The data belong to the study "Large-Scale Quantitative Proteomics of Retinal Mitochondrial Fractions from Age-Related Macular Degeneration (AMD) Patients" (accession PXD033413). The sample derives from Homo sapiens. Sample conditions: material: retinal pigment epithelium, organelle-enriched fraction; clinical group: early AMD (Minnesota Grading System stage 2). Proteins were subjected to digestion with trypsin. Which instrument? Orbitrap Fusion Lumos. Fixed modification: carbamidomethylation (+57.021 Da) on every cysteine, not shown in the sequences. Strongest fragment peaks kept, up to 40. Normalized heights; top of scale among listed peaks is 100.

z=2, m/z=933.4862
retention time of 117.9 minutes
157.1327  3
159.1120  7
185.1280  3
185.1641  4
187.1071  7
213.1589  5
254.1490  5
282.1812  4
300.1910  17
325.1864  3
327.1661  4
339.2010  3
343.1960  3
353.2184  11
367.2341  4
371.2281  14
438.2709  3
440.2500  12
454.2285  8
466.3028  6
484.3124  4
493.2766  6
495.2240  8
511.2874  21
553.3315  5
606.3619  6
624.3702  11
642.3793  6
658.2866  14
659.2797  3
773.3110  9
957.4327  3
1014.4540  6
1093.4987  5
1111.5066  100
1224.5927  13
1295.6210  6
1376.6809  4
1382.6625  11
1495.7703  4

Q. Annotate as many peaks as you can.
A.
157.13,internal-LA-CO
159.11,a2
185.13,internal-LA
185.16,internal-VL-CO
187.11,b2
213.16,internal-VL
282.18,b3-H2O
300.19,b3
339.20,internal-AIPG
343.20,internal-ALSA
353.22,b4-H2O
371.23,b4
454.23,internal-PGAID
466.30,b5-H2O
484.31,b5
495.22,y4
553.33,b6-H2O
624.37,b7-H2O
642.38,b7
658.29,y5
773.31,y6
957.43,y8
1014.45,y9
1093.50,y10-H2O
1111.51,y10
1224.59,y11
1295.62,y12
1382.66,y13

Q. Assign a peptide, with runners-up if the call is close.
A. SVLALSAIPGAIDYCTSK
Match probability: 99%
Could also be: n/a

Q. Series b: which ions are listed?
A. b2, b3, b4, b5 and b7.

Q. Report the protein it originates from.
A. Short-chain dehydrogenase/reductase 3 (DHRS3, O75911), residues 175 to 192.